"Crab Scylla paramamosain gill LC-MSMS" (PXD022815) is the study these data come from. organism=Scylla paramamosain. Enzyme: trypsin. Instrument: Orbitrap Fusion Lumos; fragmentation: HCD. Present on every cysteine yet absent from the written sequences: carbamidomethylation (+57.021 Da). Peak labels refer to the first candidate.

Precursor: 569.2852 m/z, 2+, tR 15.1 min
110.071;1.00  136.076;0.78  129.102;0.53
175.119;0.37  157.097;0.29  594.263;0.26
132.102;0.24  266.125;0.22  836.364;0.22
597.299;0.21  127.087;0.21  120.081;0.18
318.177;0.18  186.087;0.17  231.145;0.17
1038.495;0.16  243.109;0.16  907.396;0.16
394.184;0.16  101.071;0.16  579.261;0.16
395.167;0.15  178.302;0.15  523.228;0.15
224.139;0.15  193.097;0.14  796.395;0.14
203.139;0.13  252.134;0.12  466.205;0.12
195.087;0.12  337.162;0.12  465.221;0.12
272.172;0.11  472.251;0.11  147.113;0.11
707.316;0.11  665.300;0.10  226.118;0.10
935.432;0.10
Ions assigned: -
First choice: unassigned
Precursor neutral mass: 1136.556 Da